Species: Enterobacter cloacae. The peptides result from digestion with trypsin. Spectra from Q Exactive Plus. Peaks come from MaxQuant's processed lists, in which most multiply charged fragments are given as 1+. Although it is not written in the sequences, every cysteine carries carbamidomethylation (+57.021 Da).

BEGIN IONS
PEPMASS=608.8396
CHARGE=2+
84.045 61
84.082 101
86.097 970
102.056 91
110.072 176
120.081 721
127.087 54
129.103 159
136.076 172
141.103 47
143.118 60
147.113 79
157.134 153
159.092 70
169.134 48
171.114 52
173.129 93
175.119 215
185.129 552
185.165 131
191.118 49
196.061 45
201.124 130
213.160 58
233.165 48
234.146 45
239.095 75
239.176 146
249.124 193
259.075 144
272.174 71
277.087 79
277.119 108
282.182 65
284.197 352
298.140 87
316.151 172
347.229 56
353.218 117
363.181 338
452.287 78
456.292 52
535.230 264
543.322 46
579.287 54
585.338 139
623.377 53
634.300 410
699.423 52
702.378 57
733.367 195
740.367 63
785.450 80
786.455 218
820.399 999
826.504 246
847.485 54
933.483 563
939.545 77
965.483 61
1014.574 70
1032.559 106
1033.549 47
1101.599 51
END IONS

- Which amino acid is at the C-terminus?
  It is arginine (R).

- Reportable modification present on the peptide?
  Nope.

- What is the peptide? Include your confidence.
  LAVISVVGDGMR
Confidence: 99%

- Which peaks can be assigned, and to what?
  175.12 is y1, 363.18 is y3, 535.23 is y5, 634.30 is y6, 733.37 is y7, 820.40 is y8, 933.48 is y9, 1032.56 is y10, 185.13 is b2, 284.20 is b3, 157.13 is a2, 143.12 is int. AV-CO, 171.11 is int. AV, 173.13 is int. IS-CO, 185.17 is int. VI-CO, 201.12 is int. IS, 213.16 is int. VI, 86.10 is imm L/I

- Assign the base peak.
  The ion observed at m/z 820.399 is y8. It represents the last 8 residues (SVVGDGMR), charge 1+.

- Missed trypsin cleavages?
  Missed sites: 0.

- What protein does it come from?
  Bifunctional aspartokinase/homoserine dehydrogenase (thrA, A0AAW6S489), residues 396 to 407 (other genes whose proteins hold it: 3).